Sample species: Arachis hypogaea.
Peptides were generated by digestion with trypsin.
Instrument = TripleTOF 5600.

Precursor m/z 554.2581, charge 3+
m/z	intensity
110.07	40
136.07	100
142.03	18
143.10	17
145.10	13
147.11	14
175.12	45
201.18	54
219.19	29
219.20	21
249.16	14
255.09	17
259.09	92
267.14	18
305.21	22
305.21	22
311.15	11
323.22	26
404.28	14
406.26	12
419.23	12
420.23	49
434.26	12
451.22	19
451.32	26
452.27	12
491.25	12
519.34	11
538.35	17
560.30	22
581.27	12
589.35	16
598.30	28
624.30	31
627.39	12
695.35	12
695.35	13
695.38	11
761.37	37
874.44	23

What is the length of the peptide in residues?
The peptide is 10 residues long.

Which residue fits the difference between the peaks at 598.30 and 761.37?
Here the gap is 163.07, a match for tyrosine (Y) with its residue mass of 163.06.

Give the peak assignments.
175.12 [y1 +R]; 451.22 [y3 +FE]; 598.30 [y4 +F]; 761.37 [y5 +Y]; 874.44 [y6 +L]; 624.30 [b3 +[iTRAQ8plex]-DM[Oxidation]G]; 581.27 [y4-NH3]; 560.30 [b3-CH4SO]; 136.07 [imm. Y]; 305.21 [tag ion]

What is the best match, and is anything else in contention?
[iTRAQ8plex]-DM[Oxidation]GYLYFFER
Estimated confidence: 99%